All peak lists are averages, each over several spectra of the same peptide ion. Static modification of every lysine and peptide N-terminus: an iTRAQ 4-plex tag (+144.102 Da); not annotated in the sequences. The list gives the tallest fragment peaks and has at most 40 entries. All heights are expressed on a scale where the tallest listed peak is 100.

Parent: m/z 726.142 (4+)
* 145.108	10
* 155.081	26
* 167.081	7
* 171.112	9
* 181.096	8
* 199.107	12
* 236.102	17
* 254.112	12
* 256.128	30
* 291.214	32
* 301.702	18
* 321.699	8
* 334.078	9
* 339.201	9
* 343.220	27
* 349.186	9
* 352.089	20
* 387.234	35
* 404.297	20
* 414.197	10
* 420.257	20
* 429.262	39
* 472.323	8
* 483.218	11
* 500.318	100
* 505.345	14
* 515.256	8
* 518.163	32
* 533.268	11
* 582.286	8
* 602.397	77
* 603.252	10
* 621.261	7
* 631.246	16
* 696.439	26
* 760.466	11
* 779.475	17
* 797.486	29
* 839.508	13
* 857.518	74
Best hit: IEIPVTPTSQSVPSS(ph)PSIPGTPTLK
Estimated confidence: speculative, 35%
Also possible: IEIPVTPTS(ph)QSVPSSPSIPGTPTLK - speculative, 10%; IEIPVTPTSQS(ph)VPSSPSIPGTPTLK - speculative, 10%; IEIPVTPTSQSVPSSPS(ph)IPGTPTLK - speculative, 10%
The peaks do not settle the modification site.
Identified fragments, taking the likeliest candidate:
* 145.108	10 "whole tag"
* 155.081	26 "int PG"
* 167.081	7 "unknown"
* 171.112	9 "int TP-CO"
* 181.096	8 "int TP-H2O"
* 199.107	12 "int TP"
* 236.102	17 "unknown"
* 254.112	12 "unknown"
* 256.128	30 "int PGT"
* 291.214	32 "y1"
* 301.702	18 "y4^2+"
* 321.699	8 "unknown"
* 334.078	9 "int PSS(ph)-H2O"
* 339.201	9 "unknown"
* 343.220	27 "y5-H2O^2+"
* 349.186	9 "unknown"
* 352.089	20 "int PSS(ph)"
* 387.234	35 "b2"
* 404.297	20 "y2"
* 414.197	10 "int PTSQ"
* 420.257	20 "y7-H2O^2+"
* 429.262	39 "y7^2+"
* 472.323	8 "a3"
* 483.218	11 "unknown"
* 500.318	100 "b3"
* 505.345	14 "y3"
* 515.256	8 "unknown"
* 518.163	32 "unknown"
* 533.268	11 "unknown"
* 582.286	8 "unknown"
* 602.397	77 "y4"
* 603.252	10 "unknown"
* 621.261	7 "unknown"
* 631.246	16 "unknown"
* 696.439	26 "b5"
* 760.466	11 "y6"
* 779.475	17 "b6-H2O"
* 797.486	29 "b6"
* 839.508	13 "y7-H2O"
* 857.518	74 "y7"

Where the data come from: The biological material was derived from Mus musculus. Fragmented using HCD.